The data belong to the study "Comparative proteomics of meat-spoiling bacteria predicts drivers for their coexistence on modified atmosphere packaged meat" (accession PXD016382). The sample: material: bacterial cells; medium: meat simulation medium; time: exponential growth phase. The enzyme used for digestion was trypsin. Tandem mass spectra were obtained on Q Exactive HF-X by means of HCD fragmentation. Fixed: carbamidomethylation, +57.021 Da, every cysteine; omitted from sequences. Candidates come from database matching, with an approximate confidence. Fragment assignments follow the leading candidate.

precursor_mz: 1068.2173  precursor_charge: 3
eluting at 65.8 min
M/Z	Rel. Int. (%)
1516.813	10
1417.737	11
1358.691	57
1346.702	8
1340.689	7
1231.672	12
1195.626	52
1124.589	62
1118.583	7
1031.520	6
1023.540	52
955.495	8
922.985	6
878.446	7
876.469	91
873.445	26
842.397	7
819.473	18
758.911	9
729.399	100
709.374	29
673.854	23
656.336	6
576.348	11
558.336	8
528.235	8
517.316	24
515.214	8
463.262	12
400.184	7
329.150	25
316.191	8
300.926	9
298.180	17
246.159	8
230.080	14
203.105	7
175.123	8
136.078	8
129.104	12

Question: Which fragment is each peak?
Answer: 175.123 y1, 246.159 y2, 517.316 y5, 729.399 y7, 876.469 y8, 1023.540 y9, 1124.589 y10, 1195.626 y11, 1358.691 y12, 203.105 b2, 316.191 b3, 463.262 b4, 576.348 b5, 819.473 b7, 1118.583 b10, 1231.672 b11, 1346.702 b12, 673.854 b12 2+, 1417.737 b13, 709.374 b13 2+, 1516.813 b14, 758.911 b14 2+, 873.445 b16 2+, 922.985 b17 2+, 1340.689 y12-H2O, 298.180 b3-H2O, 558.336 b5-H2O, 1031.520 b19-NH3 2+, 230.080 internal ND, 329.150 internal VND, 528.235 internal PSDID, 136.078 Imm-Y

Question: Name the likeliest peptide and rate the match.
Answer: TTLFLKDPSDIDAVNDVYATFFPDSAIAR
Estimated confidence: firm
Also possible: none

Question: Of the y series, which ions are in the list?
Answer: y1, y2, y5, y7, y8, y9, y10, y11 and y12.

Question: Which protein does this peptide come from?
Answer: Reactive intermediate/imine deaminase (CKN69_06520, A0A7Z8D192, Carnobacterium divergens), residues 217 to 245.

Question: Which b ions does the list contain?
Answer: b2, b3, b4, b5, b7, b10, b11, b12, b13, b14, b16 and b17.

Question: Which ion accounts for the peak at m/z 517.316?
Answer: Peak at m/z 517.316, assigned y5: the last 5 residues (SAIAR), charge 1+.